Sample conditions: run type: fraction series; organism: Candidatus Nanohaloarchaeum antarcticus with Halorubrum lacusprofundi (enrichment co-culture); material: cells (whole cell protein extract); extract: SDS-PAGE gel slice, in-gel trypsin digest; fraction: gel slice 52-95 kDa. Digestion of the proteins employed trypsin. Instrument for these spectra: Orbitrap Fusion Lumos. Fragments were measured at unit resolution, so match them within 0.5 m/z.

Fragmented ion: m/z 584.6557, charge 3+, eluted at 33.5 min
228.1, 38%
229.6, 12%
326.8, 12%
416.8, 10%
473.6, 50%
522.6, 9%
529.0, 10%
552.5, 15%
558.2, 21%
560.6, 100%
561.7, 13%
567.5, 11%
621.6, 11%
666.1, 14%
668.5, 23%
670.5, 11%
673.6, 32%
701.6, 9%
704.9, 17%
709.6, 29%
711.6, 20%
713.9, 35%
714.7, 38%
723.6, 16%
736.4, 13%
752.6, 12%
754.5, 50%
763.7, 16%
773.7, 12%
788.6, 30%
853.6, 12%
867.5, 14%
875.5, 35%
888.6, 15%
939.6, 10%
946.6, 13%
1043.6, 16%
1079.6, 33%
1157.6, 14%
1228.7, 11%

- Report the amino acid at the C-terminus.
  R, arginine.

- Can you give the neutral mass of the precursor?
  It is 1750.945 Da, since (m/z − 1.00728) × 3 gives that value.

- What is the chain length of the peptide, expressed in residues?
  19 residues long.

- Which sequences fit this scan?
  ILVPTAGGPASDLSGAVAR
Confidence: good, 90%

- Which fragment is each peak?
  473.6: y10++ or y5+, 522.6: y11++, 560.6: y6+, 561.7: y6+ isotope, 567.5: a6+, 673.6: y7+, 709.6: b8+, 713.9: y16++, 763.7: y17++, 788.6: y8+, 875.5: y9+, 946.6: y10+, 1043.6: y11+, 1079.6: b12+, 1157.6: y13+, 1228.7: y14+

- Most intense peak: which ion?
  mz=560.6; ion=y6+; description=the last 6 residues (SGAVAR), charge 1+

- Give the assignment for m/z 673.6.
  Peak at m/z 673.6, assigned y7+: the last 7 residues (LSGAVAR), charge 1+.

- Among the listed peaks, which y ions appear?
  y6, y7, y8, y9, y10, y11, y13, y14, y16 and y17.

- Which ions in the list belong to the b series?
  b8 and b12.